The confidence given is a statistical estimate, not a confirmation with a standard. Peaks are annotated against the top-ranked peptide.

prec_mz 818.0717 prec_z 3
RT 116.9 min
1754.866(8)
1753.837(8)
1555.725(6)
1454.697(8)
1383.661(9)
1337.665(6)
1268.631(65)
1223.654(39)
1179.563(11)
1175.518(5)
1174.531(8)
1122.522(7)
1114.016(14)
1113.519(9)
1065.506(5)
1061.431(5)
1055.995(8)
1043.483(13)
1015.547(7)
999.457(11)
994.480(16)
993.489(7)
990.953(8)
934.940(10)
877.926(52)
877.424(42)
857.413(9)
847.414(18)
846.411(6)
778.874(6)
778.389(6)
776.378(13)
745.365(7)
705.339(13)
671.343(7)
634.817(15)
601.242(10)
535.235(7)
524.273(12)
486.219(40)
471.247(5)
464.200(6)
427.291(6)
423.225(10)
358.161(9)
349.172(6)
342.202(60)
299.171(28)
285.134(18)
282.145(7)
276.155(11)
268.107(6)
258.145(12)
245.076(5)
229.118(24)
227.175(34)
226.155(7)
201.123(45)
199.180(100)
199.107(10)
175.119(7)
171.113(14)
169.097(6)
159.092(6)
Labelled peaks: y2+ +EK = 276.155, y3+ +F = 423.225, y4+ +T = 524.273, y5+ +F = 671.343, y6+ +W = 857.413, y8+ +GE = 1043.483, y10+ +PK = 1268.631, y10++ = 634.817, y11+ +D = 1383.661, y12+ +A = 1454.697, y13+ +T = 1555.725, y15+ +PT = 1753.837, y15++ = 877.424, y16++ +D = 934.940, y17++ +E = 999.457, y18++ +I = 1055.995, y19++ +D = 1113.519, b2+ +LL = 227.175, b3+ +D = 342.202, y2-H2O+ = 258.145, y17-NH3++ = 990.953, a2+ = 199.180, int(PT-CO) = 171.113, int(PT) = 199.107, int(LD-CO) = 201.123, int(PK) = 226.155, int(LD) = 229.118, int(ED) = 245.076, int(DIE) = 358.161, int(LDIE) = 471.247, int(PTTAD) = 486.219, int(PKGEWF) = 745.365, Imm-W = 159.092, y15++ iso1 = 877.926, y19++ iso1 = 1114.016
Top hit: LLDIEDPTTADPKGEWFTFEK, probability 0.99
Molecular formula: C113H166N24O37; Calculated monoisotopic mass: 2451.1846 Da; Mass error: +3.5 ppm; Intensity explained: 71%; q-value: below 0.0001; Source protein: site-specific DNA-methyltransferase (adenine-specific) (SPO1926, Q5LS45); Location: 31-51; Measured neutral mass: 2451.193 Da; Order not shown by the fragments: P7-T8, P12-K13, G14-E15, E20-K21

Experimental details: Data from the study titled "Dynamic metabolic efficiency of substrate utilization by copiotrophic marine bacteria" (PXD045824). Organisms in this study: Alteromonas macleodii and Ruegeria pomeroyi DSS-3. Experimental condition: strain: DSS-3; material: cells; medium: acetate. Peptides were generated by digestion with trypsin. MS/MS acquired on Orbitrap Fusion.